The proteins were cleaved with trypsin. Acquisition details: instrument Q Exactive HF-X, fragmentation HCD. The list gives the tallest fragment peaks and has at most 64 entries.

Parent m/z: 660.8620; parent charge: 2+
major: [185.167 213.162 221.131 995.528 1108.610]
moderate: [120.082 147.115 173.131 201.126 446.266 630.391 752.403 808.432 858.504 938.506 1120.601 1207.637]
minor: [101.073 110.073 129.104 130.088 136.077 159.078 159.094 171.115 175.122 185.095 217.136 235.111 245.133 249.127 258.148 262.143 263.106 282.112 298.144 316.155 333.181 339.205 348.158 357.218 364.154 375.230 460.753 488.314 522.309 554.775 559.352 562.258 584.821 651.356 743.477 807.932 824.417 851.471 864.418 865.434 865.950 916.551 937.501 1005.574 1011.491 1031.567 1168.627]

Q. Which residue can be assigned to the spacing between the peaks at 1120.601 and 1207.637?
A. Taking the difference yields 87.036, in agreement with serine (S), residue mass 87.032.

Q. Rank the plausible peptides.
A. LSDFDLAILGEK (0.99)

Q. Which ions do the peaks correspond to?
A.
ion	m/z
imm(F)	120.082
y1-H2O	129.104
y1-NH3	130.088
y1	147.115
a2	173.131
b2	201.126
y2-H2O	258.148
b3-H2O	298.144
b3	316.155
y3	333.181
y4	446.266
y5	559.352
y6	630.391
y7	743.477
y8	858.504
y9	1005.574
y10	1120.601
y11	1207.637
Probable second peptide in the scan: LVIGSVTEFVTR (2+, m/z 660.89): y1 175.122, b2 213.162, y4 522.309, y5 651.356, y6 752.403, y7 851.471, y8 938.506, y9 995.528, y10 1108.610